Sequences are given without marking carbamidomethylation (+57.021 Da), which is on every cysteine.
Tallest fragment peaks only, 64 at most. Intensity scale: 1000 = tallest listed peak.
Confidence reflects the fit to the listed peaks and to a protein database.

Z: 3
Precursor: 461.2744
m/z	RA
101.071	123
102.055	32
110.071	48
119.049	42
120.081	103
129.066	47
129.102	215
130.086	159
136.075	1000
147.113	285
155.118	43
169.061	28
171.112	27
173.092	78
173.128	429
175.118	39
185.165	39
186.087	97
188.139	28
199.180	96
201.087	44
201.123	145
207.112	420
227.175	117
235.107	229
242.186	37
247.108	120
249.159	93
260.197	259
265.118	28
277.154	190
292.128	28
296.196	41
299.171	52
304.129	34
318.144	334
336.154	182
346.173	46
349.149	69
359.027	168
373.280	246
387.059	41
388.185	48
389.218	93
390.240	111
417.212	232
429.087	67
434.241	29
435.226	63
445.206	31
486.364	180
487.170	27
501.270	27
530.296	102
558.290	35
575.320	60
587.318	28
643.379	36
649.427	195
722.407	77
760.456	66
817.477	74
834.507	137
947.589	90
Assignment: AYTVLGQYLLLK
Chance of being right: 99%
Not ruled out: none
Modified residues: none; Elemental formula: C67H108N14O17; Theoretical neutral mass: 1380.8017 Da; Error: -0.2 ppm; Intensity explained: 81%; From protein: Barrier-to-autointegration factor-like protein (AaeL_AAEL008692, Q16Y17); Organism: Aedes aegypti; Residues the ladder does not order: A1-Y2, G6-Q7
Peak identities: 147.113 (y1), 260.197 (y2), 373.280 (y3), 486.364 (y4), 649.427 (y5), 834.507 (y7), 947.589 (y8), 235.107 (b2), 336.154 (b3), 435.226 (b4), 129.102 (y1-H2O), 130.086 (y1-NH3), 242.186 (y2-H2O), 760.456 (y6-NH3), 817.477 (y7-NH3), 318.144 (b3-H2O), 417.212 (b4-H2O), 530.296 (b5-H2O), 587.318 (b6-H2O), 207.112 (a2), 171.112 (LG internal), 173.128 (TV-CO internal), 186.087 (GQ internal), 199.180 (LL-CO internal), 201.123 (TV internal), 227.175 (LL internal), 247.108 (YT-H2O internal), 249.159 (YL-CO internal), 265.118 (YT internal), 277.154 (YL internal), 292.128 (QY internal), 299.171 (LGQ internal), 349.149 (GQY internal), 390.240 (YLL internal), 101.071 (Imm-Q), 136.075 (Imm-Y)

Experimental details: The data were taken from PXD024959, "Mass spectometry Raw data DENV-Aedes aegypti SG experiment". The study covers Aedes aegypti and Dengue virus. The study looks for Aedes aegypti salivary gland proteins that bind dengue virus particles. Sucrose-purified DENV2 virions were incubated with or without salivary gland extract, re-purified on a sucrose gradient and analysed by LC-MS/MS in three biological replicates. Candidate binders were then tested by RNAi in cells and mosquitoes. Peptides were generated by digestion with trypsin.